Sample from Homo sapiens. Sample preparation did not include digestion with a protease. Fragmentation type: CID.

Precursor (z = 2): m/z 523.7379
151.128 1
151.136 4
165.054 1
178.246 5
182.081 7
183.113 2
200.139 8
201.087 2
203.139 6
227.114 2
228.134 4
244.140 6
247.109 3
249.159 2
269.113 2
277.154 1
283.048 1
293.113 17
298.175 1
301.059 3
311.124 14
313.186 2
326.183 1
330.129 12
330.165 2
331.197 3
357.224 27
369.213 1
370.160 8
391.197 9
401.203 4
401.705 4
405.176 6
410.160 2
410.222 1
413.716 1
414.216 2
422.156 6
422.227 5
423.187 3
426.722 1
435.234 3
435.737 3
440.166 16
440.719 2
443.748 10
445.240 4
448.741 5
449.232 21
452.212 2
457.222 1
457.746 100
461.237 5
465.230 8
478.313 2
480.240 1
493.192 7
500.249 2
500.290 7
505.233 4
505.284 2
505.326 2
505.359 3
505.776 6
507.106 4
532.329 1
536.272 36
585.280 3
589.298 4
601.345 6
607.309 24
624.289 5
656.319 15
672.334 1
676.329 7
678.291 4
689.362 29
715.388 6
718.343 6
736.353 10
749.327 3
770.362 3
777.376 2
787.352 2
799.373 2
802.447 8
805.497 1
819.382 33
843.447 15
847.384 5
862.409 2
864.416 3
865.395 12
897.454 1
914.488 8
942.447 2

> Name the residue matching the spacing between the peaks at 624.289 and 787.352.
The separation is 163.063, consistent with tyrosine (Y) at residue mass 163.063.

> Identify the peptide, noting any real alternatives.
SATYIAEEY
Confidence: 0.99

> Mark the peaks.
mz,ion
182.081,y1
293.113,y2-H2O
311.124,y2
330.129,internal AEE
405.176,b4-H2O
422.156,y3-H2O
423.187,b4
440.166,y3
493.192,y4-H2O
536.272,b5
589.298,b6-H2O
607.309,b6
624.289,y5
718.343,b7-H2O
736.353,b7
787.352,y6
847.384,b8-H2O
865.395,b8
Further peaks fit a co-eluting peptide: SRIPFNQAL (2+), giving y2 203.139, b2 244.140, y3 331.197, b3 357.224, y4 445.240, b5 601.345, y6 689.362, b6 715.388, y7 802.447, b7 843.447, b8 914.488